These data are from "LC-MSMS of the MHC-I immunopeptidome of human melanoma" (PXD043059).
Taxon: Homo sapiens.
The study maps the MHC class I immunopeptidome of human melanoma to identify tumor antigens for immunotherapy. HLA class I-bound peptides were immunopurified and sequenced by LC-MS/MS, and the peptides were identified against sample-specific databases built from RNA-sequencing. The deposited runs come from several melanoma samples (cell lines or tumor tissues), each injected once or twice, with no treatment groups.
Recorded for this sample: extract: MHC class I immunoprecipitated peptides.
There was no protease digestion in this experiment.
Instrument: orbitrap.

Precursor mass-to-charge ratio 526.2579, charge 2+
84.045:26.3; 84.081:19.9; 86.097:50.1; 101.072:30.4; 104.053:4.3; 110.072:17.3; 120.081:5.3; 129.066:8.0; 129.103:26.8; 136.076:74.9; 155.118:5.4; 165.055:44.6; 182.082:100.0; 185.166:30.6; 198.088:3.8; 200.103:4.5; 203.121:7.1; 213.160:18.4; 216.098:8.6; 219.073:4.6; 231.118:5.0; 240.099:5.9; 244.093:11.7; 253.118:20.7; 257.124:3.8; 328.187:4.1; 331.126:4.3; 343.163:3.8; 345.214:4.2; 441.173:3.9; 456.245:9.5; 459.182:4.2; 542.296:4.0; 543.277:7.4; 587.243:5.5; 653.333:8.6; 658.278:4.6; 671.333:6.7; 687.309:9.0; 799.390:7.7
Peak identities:
182.082 → y1 +Y
253.118 → y2 +A
213.160 → b2 +IV
328.187 → b3 +D
456.245 → b4 +Q
543.277 → b5 +S
671.333 → b6 +Q
799.390 → b7 +Q
653.333 → b6-H2O
185.166 → a2
198.088 → int(QS-H2O)
200.103 → int(QA)
216.098 → int(QS)
244.093 → int(DQ)
257.124 → int(QQ)
331.126 → int(DQS)
343.163 → int(VDQ)
459.182 → int(DQSQ)
84.045 → Q-NH3 immonium
86.097 → L/I immonium
101.072 → Q immonium
136.076 → Y immonium
Candidate: IVDQSQQAY, 99%
Mods: none | Molecular formula: C45H70N12O17 | Monoisotopic mass: 1050.4982 Da | Precursor mass error: +2.9 ppm | Source protein: 14-3-3 protein zeta/delta (YWHAZ, P63104) | Location: 141-149 | Species: Homo sapiens | Order not fixed by the main ion series: I1-V2